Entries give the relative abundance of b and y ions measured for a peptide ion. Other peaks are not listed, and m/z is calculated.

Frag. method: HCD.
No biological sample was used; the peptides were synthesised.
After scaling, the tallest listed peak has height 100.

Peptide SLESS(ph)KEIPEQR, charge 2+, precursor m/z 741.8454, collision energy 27
> {"mz": 175.119, "int": 8} = y1
> {"mz": 201.123, "int": 16} = b2
> {"mz": 303.178, "int": 17} = y2
> {"mz": 330.166, "int": 6} = b3
> {"mz": 417.198, "int": 4} = b4
> {"mz": 432.220, "int": 3} = y3
> {"mz": 529.273, "int": 100} = y4
> {"mz": 641.787, "int": 9} = y10^2
> {"mz": 642.357, "int": 18} = y5
> {"mz": 712.291, "int": 4} = b6
> {"mz": 771.400, "int": 18} = y6
> {"mz": 841.334, "int": 17} = b7
> {"mz": 899.495, "int": 9} = y7
> {"mz": 954.418, "int": 35} = b8
> {"mz": 1180.513, "int": 5} = b10

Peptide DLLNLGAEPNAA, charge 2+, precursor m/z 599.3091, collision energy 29
> {"mz": 161.092, "int": 31} = y2
> {"mz": 229.118, "int": 73} = b2
> {"mz": 275.135, "int": 6} = y3
> {"mz": 342.202, "int": 34} = b3
> {"mz": 372.188, "int": 100} = y4
> {"mz": 456.245, "int": 33} = b4
> {"mz": 501.230, "int": 9} = y5
> {"mz": 569.329, "int": 31} = b5
> {"mz": 626.351, "int": 6} = b6
> {"mz": 629.289, "int": 10} = y7
> {"mz": 697.388, "int": 12} = b7
> {"mz": 742.373, "int": 10} = y8
> {"mz": 826.430, "int": 18} = b8
> {"mz": 856.416, "int": 6} = y9
> {"mz": 1037.526, "int": 6} = b10

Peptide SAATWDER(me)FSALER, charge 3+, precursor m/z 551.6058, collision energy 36
> {"mz": 159.076, "int": 50} = b2
> {"mz": 175.119, "int": 46} = y1
> {"mz": 230.114, "int": 13} = b3
> {"mz": 304.162, "int": 8} = y2
> {"mz": 331.161, "int": 4} = b4
> {"mz": 417.246, "int": 4} = y3
> {"mz": 446.754, "int": 12} = y7^2
> {"mz": 488.283, "int": 5} = y4
> {"mz": 511.275, "int": 89} = y8^2
> {"mz": 568.788, "int": 30} = y9^2
> {"mz": 575.315, "int": 5} = y5
> {"mz": 661.828, "int": 52} = y10^2
> {"mz": 712.352, "int": 67} = y11^2
> {"mz": 722.383, "int": 21} = y6
> {"mz": 739.849, "int": 5} = b13^2
> {"mz": 747.870, "int": 100} = y12^2
> {"mz": 783.389, "int": 10} = y13^2

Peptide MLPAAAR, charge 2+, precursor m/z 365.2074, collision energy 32
> {"mz": 175.119, "int": 22} = y1
> {"mz": 243.145, "int": 48} = y5^2
> {"mz": 245.132, "int": 5} = b2
> {"mz": 246.156, "int": 2} = y2
> {"mz": 317.193, "int": 25} = y3
> {"mz": 388.230, "int": 61} = y4
> {"mz": 485.283, "int": 100} = y5
> {"mz": 598.367, "int": 2} = y6

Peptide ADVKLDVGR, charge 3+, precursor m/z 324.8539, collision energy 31
> {"mz": 175.119, "int": 20} = y1
> {"mz": 187.071, "int": 8} = b2
> {"mz": 232.140, "int": 20} = y2
> {"mz": 280.164, "int": 1} = y5^2
> {"mz": 331.209, "int": 72} = y3
> {"mz": 344.211, "int": 35} = y6^2
> {"mz": 393.745, "int": 5} = y7^2
> {"mz": 446.236, "int": 51} = y4
> {"mz": 451.259, "int": 3} = y8^2
> {"mz": 559.320, "int": 100} = y5
> {"mz": 642.346, "int": 1} = b6
> {"mz": 687.415, "int": 30} = y6

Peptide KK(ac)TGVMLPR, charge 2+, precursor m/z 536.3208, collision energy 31
> {"mz": 175.119, "int": 3} = y1
> {"mz": 272.172, "int": 9} = y2
> {"mz": 299.208, "int": 20} = b2
> {"mz": 385.256, "int": 4} = y3
> {"mz": 400.255, "int": 3} = b3
> {"mz": 472.273, "int": 4} = y8^2
> {"mz": 516.296, "int": 10} = y4
> {"mz": 556.345, "int": 2} = b5
> {"mz": 615.365, "int": 4} = y5
> {"mz": 672.386, "int": 28} = y6
> {"mz": 687.386, "int": 2} = b6
> {"mz": 773.434, "int": 100} = y7
> {"mz": 800.470, "int": 4} = b7
> {"mz": 943.539, "int": 53} = y8

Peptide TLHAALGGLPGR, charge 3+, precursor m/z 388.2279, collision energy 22
> {"mz": 165.100, "int": 36} = y3^2
> {"mz": 175.119, "int": 6} = y1
> {"mz": 221.642, "int": 2} = y4^2
> {"mz": 232.140, "int": 6} = y2
> {"mz": 329.193, "int": 100} = y3
> {"mz": 352.198, "int": 5} = b3
> {"mz": 361.203, "int": 3} = b8^2
> {"mz": 423.235, "int": 4} = b4
> {"mz": 442.277, "int": 2} = y4
> {"mz": 466.272, "int": 1} = b10^2
> {"mz": 494.272, "int": 11} = b5
> {"mz": 499.299, "int": 5} = y5
> {"mz": 556.320, "int": 12} = y6
> {"mz": 607.356, "int": 7} = b6
> {"mz": 664.378, "int": 4} = b7
> {"mz": 721.399, "int": 50} = b8
> {"mz": 834.483, "int": 4} = b9

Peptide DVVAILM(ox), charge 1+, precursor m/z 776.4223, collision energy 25
> {"mz": 166.053, "int": 12} = y1
> {"mz": 279.137, "int": 56} = y2
> {"mz": 314.171, "int": 11} = b3
> {"mz": 385.208, "int": 82} = b4
> {"mz": 392.221, "int": 43} = y3
> {"mz": 463.258, "int": 36} = y4
> {"mz": 498.292, "int": 100} = b5
> {"mz": 562.327, "int": 9} = y5
> {"mz": 611.376, "int": 30} = b6

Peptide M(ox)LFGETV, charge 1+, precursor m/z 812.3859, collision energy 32
> {"mz": 118.086, "int": 2} = y1
> {"mz": 219.134, "int": 19} = y2
> {"mz": 261.127, "int": 73} = b2
> {"mz": 408.195, "int": 100} = b3
> {"mz": 465.217, "int": 10} = b4
> {"mz": 552.266, "int": 10} = y5
> {"mz": 594.259, "int": 13} = b5
> {"mz": 695.307, "int": 6} = b6

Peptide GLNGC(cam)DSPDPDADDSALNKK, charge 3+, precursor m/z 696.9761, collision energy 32
> {"mz": 147.113, "int": 9} = y1
> {"mz": 171.113, "int": 25} = b2
> {"mz": 275.208, "int": 6} = y2
> {"mz": 285.156, "int": 11} = b3
> {"mz": 330.706, "int": 4} = y6^2
> {"mz": 342.177, "int": 11} = b4
> {"mz": 388.219, "int": 5} = y7^2
> {"mz": 389.251, "int": 13} = y3
> {"mz": 445.733, "int": 3} = y8^2
> {"mz": 481.251, "int": 11} = y9^2
> {"mz": 502.208, "int": 1} = b5
> {"mz": 502.335, "int": 9} = y4
> {"mz": 538.765, "int": 3} = y10^2
> {"mz": 573.372, "int": 6} = y5
> {"mz": 587.291, "int": 100} = y11^2
> {"mz": 617.235, "int": 4} = b6
> {"mz": 644.804, "int": 11} = y12^2
> {"mz": 660.404, "int": 19} = y6
> {"mz": 693.331, "int": 73} = y13^2
> {"mz": 704.267, "int": 2} = b7
> {"mz": 736.847, "int": 46} = y14^2
> {"mz": 775.431, "int": 17} = y7
> {"mz": 794.360, "int": 33} = y15^2
> {"mz": 874.376, "int": 16} = y16^2
> {"mz": 890.458, "int": 19} = y8
> {"mz": 902.886, "int": 33} = y17^2
> {"mz": 916.346, "int": 4} = b9
> {"mz": 959.908, "int": 18} = y18^2
> {"mz": 961.495, "int": 23} = y9
> {"mz": 1076.522, "int": 8} = y10
> {"mz": 1173.575, "int": 52} = y11
> {"mz": 1288.602, "int": 5} = y12
> {"mz": 1385.654, "int": 11} = y13